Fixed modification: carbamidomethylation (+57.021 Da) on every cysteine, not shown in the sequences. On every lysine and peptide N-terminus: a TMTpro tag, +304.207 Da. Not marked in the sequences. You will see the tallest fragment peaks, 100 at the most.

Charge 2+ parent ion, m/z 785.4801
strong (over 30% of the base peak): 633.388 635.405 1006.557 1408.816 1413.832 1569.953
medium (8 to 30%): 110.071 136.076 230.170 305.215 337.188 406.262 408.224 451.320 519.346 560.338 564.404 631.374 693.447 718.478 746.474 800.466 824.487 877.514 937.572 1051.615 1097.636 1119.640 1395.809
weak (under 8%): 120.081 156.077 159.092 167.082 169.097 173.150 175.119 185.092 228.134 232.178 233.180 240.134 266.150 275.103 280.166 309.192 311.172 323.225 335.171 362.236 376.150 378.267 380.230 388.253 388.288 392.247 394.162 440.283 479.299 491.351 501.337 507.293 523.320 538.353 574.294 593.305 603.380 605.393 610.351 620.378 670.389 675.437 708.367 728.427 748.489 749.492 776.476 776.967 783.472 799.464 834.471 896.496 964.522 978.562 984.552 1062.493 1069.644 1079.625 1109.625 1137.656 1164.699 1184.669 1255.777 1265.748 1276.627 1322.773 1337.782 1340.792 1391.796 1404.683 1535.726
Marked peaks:
m/z 451.320: y1
m/z 564.404: y2
m/z 693.447: y3
m/z 824.487: y4
m/z 937.572: y5
m/z 1051.615: y6
m/z 1164.699: y7
m/z 406.262: b1
m/z 519.346: b2
m/z 633.388: b3
m/z 746.474: b4
m/z 877.514: b5
m/z 1006.557: b6
m/z 1119.640: b7
m/z 675.437: y3-H2O
m/z 501.337: b2-H2O
m/z 378.267: a1
m/z 491.351: a2
m/z 605.393: a3
m/z 718.478: a4
m/z 978.562: a6
m/z 776.476: p-H2O++
m/z 776.967: p-NH3++
m/z 1569.953: p
m/z 305.215: whole tag
Best hit: TINIMELK (very high)
Intensity explained: 42%
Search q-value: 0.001
Source protein: Glutamate receptor 2 (Gria2, P19491)
Location: 372-379
Termini: one end was not made by the enzyme
Residues the ladder does not order: none

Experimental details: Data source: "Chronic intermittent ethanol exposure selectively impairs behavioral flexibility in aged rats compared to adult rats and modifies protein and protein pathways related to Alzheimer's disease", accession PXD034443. The origin of the sample is Rattus norvegicus. The sample: material: hippocampus; time: young adult (8 weeks old at start); tmt mix: ethanol gavage and water gavage rats; fraction: 13. Protease used: trypsin. Analysis was carried out on Q Exactive HF.